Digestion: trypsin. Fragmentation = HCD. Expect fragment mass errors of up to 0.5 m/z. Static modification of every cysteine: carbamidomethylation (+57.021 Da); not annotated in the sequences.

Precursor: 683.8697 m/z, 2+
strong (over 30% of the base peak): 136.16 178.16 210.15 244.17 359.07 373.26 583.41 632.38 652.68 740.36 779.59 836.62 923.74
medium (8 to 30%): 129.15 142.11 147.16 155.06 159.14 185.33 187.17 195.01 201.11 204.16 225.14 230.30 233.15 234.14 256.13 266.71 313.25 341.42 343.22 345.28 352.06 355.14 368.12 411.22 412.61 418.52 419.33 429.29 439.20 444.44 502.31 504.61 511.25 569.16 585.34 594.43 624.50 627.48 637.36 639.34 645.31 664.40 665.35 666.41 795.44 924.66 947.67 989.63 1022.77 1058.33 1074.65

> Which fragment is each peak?
b2	159.14
b3	230.30
b4	345.28
y3	373.26
b5	444.44
y5	583.41
y7	779.59
y8	836.62
y9	923.74
y9 isotope	924.66
y10	1022.77

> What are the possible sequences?
TGADVSGPVPLPTR (0.99)

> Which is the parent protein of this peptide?
Small ribosomal subunit protein uS10 (rpsJ, Q9RXK3), residues 32 to 45.